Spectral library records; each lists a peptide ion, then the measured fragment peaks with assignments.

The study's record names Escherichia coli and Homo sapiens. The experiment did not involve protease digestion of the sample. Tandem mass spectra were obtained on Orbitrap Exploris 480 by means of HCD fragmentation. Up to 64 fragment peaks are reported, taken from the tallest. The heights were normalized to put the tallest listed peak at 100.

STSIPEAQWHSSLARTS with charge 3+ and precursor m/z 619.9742
> 110.071 8 imm. H
> 116.071 10
> 120.081 12
> 129.102 15
> 136.076 8
> 143.082 8
> 146.063 3
> 155.118 4
> 159.092 2 imm. W
> 161.092 12 a2+
> 171.077 11 b2-H2O+
> 173.128 13 SI-CO internal
> 177.087 5
> 186.124 3
> 189.087 13 b2+
> 199.108 5 PE-CO internal
> 201.124 3 SI internal
> 227.103 9 PE internal
> 240.098 25
> 249.127 3
> 258.108 43 b3-H2O+
> 260.087 4
> 276.119 8 b3+
> 298.140 8 PEA internal
> 315.172 2
> 343.198 5
> 345.177 4
> 361.212 4
> 371.193 9 b4-H2O+
> 373.172 3
> 426.198 9 PEAQ internal
> 429.726 2 y8++
> 434.236 3 y4+
> 490.576 10
> 547.323 3 y5+
> 578.282 2 y10-NH3++
> 584.282 4
> 612.278 5 PEAQW internal
> 622.312 13 y11++
> 632.315 4
> 634.353 8 y6+
> 673.402 3
> 677.829 2 y12-H2O++
> 678.332 3 y12-H2O++ iso1
> 681.048 7
> 682.845 3
> 686.833 7 y12++
> 717.347 3
> 721.384 25 y7+
> 722.931 4
> 726.355 7 y13-H2O++
> 726.852 7 y13-NH3++
> 735.361 100 y13++
> 749.337 6 PEAQWH internal
> 786.979 4
> 791.904 3 y14++
> 792.402 3 y14++ iso1
> 835.415 4 y15++
> 858.444 29 y8+
> 1021.073 3
> 1044.522 19 y9+
> 1172.582 6 y10+
> 1243.616 6 y11+
> 1469.712 3 y13+
Chance of being right: 0.99

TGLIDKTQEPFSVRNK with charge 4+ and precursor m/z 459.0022
> 110.071 38
> 116.071 8
> 118.086 8
> 120.081 47 imm. F
> 129.102 100 y1-H2O+
> 131.081 11 y2++
> 132.102 7
> 134.994 9
> 136.076 52
> 143.118 26
> 156.077 10
> 159.077 20 b2+
> 159.113 10
> 169.098 6
> 171.113 9
> 173.129 32
> 175.119 11
> 185.166 7
> 187.144 8
> 188.074 7
> 199.180 21
> 201.124 24
> 215.139 7
> 226.119 8
> 227.175 16
> 229.119 22
> 231.171 21
> 233.095 14
> 233.148 10
> 259.105 11
> 261.091 14
> 278.997 15
> 330.140 10
> 385.087 8
> 424.240 25 y7++
> 441.177 7
> 445.246 7 y11+++
> 449.751 7
> 467.942 18
> 505.971 7
> 516.316 6
> 521.281 11 y13+++
> 524.286 13
> 532.247 12
> 534.644 10
> 563.658 10
> 578.324 6
> 586.321 8
> 600.333 19
> 603.358 22 y5+
> 614.292 19
> 655.324 32
> 667.366 7 y11++
> 701.405 8
> 713.415 14
> 715.376 10
> 717.413 10
> 724.879 18 y12++
> 745.326 10
> 750.424 18 y6+
> 781.424 10 y13++
> 784.361 16
> 804.445 11
> 847.479 27 y7+
Chance of being right: 0.99

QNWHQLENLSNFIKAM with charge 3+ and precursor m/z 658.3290
> 110.072 19 imm. H
> 120.081 60 imm. F
> 129.103 100
> 134.994 15
> 136.076 38
> 143.118 10
> 150.059 8 y1+
> 159.092 12 imm. W
> 169.134 5
> 171.113 6
> 173.092 6
> 173.129 9
> 183.113 6
> 183.149 7
> 185.092 6
> 186.088 7
> 186.124 7
> 197.128 7
> 200.139 10
> 201.124 12
> 202.082 6
> 221.096 14 y2+
> 226.082 5 b2-NH3+
> 228.135 9
> 234.125 8
> 242.187 8
> 262.119 6
> 349.149 9 SNF internal
> 349.192 17 y3+
> 462.272 5 y4+
> 516.734 9 b8-H2O++
> 525.736 7 b8++
> 533.799 5
> 578.329 6
> 589.840 7
> 661.369 7
> 677.278 11 b5-NH3+
> 683.424 13
> 703.896 7
> 706.372 6 y6-NH3+
> 723.390 8 y6+
> 728.869 7
> 760.445 6
> 785.431 10
> 790.366 12 b6-NH3+
> 791.357 6
> 794.405 5
> 797.762 7
> 810.418 13 y7+
> 846.487 19
> 881.993 7
> 882.479 9
> 903.007 12
> 915.463 10
> 919.407 8 b7-NH3+
> 925.505 11
> 932.479 6
> 935.535 6
> 936.420 7 b7+
> 1031.604 8
> 1033.449 12 b8-NH3+
> 1035.557 8
> 1050.482 8 b8+
> 1178.676 7
Chance of being right: 0.99